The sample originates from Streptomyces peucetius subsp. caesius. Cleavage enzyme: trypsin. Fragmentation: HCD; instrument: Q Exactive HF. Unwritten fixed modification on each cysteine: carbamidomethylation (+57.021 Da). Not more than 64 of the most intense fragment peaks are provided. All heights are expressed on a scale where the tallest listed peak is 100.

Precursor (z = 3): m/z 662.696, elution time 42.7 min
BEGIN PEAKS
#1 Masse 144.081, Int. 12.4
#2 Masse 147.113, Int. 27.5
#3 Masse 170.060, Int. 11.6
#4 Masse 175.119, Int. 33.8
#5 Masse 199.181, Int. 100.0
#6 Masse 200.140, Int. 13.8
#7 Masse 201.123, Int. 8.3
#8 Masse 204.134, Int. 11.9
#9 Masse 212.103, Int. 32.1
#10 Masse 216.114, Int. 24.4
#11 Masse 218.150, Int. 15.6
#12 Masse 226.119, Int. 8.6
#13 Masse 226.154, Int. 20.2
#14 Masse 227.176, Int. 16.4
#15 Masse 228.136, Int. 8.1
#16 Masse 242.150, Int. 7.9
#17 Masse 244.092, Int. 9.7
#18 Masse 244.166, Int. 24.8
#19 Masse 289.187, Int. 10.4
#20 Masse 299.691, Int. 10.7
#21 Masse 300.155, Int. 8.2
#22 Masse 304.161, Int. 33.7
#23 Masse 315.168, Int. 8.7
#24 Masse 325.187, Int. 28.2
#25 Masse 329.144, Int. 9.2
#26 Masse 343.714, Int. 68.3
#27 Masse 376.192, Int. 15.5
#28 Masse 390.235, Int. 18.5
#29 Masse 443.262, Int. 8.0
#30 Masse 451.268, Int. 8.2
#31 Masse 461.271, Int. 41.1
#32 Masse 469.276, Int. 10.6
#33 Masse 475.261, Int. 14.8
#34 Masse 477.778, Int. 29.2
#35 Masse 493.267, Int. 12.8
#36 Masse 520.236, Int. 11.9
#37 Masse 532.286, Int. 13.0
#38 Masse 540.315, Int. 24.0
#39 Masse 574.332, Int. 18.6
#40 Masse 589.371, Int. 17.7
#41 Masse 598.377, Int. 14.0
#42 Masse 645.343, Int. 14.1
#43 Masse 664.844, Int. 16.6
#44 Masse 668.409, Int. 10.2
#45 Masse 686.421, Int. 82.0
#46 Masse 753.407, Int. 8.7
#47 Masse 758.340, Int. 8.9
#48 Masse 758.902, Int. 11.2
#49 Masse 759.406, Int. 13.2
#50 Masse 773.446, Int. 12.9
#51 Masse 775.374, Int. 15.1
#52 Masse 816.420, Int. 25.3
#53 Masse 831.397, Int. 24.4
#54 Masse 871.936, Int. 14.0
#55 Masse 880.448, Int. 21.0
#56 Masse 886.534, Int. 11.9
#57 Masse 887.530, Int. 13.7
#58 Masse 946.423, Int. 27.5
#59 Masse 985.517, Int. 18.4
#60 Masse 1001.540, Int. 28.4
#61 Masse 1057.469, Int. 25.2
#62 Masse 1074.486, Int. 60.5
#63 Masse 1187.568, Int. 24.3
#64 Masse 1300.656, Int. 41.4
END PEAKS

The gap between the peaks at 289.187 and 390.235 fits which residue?
Spacing 101.048 -> threonine (T), residue mass 101.048.

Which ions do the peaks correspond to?
147.113  y1 +K
218.150  y2 +A
289.187  y3 +A
390.235  y4 +T
461.271  y5 +A
589.371  y6 +K
686.421  y7 +P
343.714  y7++
985.517  y10 +PSD
493.267  y10++
758.902  y14++
816.420  y15++ +D
880.448  y16++ +Q
227.176  b2 +LL
1001.540  b8
1300.656  b11 +PSD
200.140  y2-H2O
201.123  y2-NH3
443.262  y5-H2O
668.409  y7-H2O
871.936  y16-NH3++
199.181  a2
226.154  internal PK
242.150  internal LQ
244.092  internal QD
315.168  internal ATAA
469.276  internal PKATA
532.286  internal DFLR
540.315  internal PKATAA
759.406  y14++ isotope

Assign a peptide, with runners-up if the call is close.
1. LLQDFLRDPSDPKATAAK, probability 99%